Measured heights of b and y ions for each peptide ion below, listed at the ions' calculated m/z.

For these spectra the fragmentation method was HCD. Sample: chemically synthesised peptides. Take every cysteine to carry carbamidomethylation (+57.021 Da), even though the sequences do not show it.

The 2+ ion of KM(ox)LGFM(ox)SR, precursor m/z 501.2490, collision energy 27
175.119[17] "y1"
262.151[4] "y2"
276.138[13] "b2"
389.222[4] "b3"
437.202[6] "y7^2"
556.255[5] "y4"
613.276[42] "y5"
726.360[100] "y6"
873.396[70] "y7"

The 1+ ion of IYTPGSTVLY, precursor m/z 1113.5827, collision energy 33
182.081[2] "y1"
277.155[30] "b2"
295.165[12] "y2"
378.202[22] "b3"
394.234[1] "y3"
475.255[1] "b4"
495.281[1] "y4"
532.277[5] "b5"
619.309[7] "b6"
720.356[9] "b7"
736.388[100] "y7"
819.425[17] "b8"
837.435[14] "y8"
932.509[3] "b9"

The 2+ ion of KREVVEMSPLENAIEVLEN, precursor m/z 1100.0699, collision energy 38
133.061[21] "y1"
262.103[13] "y2"
285.203[6] "b2"
375.187[9] "y3"
414.246[8] "b3"
474.256[3] "y4"
513.314[15] "b4"
528.779[18] "b9^2"
585.321[18] "b10^2"
612.383[27] "b5"
649.842[39] "b11^2"
706.864[53] "b12^2"
741.425[45] "b6"
742.382[100] "b13^2"
798.924[16] "b14^2"
863.446[21] "b15^2"
872.466[31] "b7"
959.498[54] "b8"
1056.551[5] "b9"
1169.635[18] "b10"
1298.677[20] "b11"
1412.720[7] "b12"

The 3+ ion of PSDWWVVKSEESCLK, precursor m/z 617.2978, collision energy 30
147.113[43] "y1"
185.092[21] "b2"
260.197[9] "y2"
300.119[31] "b3"
420.228[7] "y3"
486.198[15] "b4"
490.740[29] "y8^2"
507.260[18] "y4"
540.274[14] "y9^2"
589.808[12] "y10^2"
636.302[17] "y5"
672.278[32] "b5"
682.848[26] "y11^2"
765.345[20] "y6"
771.346[31] "b6"
775.887[22] "y12^2"
833.401[40] "y13^2"
852.377[93] "y7"
852.390[93] "b14^2"
870.414[12] "b7"
876.917[100] "y14^2"
980.472[51] "y8"
1079.540[38] "y9"
1178.609[16] "y10"

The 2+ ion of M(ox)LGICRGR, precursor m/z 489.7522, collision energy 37
175.119[80] "y1"
232.140[36] "y2"
261.127[33] "b2"
274.640[10] "y4^2"
318.148[14] "b3"
331.182[8] "y5^2"
359.693[48] "y6^2"
388.242[6] "y3"
416.235[100] "y7^2"
548.272[22] "y4"
661.356[6] "y5"
718.378[48] "y6"
804.385[8] "b7"
831.462[5] "y7"

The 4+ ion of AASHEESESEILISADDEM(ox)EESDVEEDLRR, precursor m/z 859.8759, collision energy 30
175.119[16] "y1"
421.170[4] "b8^2"
444.304[7] "y3"
496.215[6] "b5"
529.207[24] "b10^2"
585.749[16] "b11^2"
624.297[4] "y10^2"
625.258[7] "b6"
642.291[5] "b12^2"
688.374[4] "y5"
688.818[5] "y11^2"
712.290[3] "b7"
826.857[23] "y13^2"
841.332[18] "b8"
884.371[22] "y14^2"
916.485[13] "y7"
941.884[31] "y15^2"
977.403[47] "y16^2"
1020.919[100] "y17^2"
1057.407[80] "b10"
1077.461[52] "y18^2"
1134.003[18] "y19^2"
1170.491[54] "b11"
1283.575[18] "b12"

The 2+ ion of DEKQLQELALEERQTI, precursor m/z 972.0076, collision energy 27
233.150[2] "y2"
245.077[5] "b2"
361.208[5] "y3"
373.172[30] "b3"
501.230[62] "b4"
517.309[33] "y4"
614.314[44] "b5"
646.352[57] "y5"
742.373[24] "b6"
775.394[68] "y6"
785.925[4] "y13^2"
791.907[11] "b13^2"
849.973[89] "y14^2"
855.936[28] "b14^2"
871.416[25] "b7"
888.479[69] "y7"
906.460[47] "b15^2"
914.494[96] "y15^2"
959.516[100] "y8"
984.500[29] "b8"
1055.537[20] "b9"
1072.600[56] "y9"
1168.621[17] "b10"
1201.642[48] "y10"
1297.663[9] "b11"
1329.701[42] "y11"
1442.785[18] "y12"

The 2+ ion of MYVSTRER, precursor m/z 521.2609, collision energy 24
175.119[100] "y1"
295.111[75] "b2"
324.675[22] "y5^2"
374.209[22] "y6^2"
394.180[19] "b3"
455.741[20] "y7^2"
648.342[43] "y5"
738.360[22] "b6"
747.411[25] "y6"
867.403[86] "b7"

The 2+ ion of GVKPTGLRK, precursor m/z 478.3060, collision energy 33
147.113[4] "y1"
157.097[1] "b2"
285.192[1] "b3"
303.214[1] "y2"
327.203[1] "b7^2"
336.214[8] "y6^2"
382.245[1] "b4"
400.261[14] "y7^2"
416.298[1] "y3"
473.319[2] "y4"
483.293[1] "b5"
574.367[6] "y5"
653.398[4] "b7"
671.420[100] "y6"
799.515[5] "y7"
809.499[1] "b8"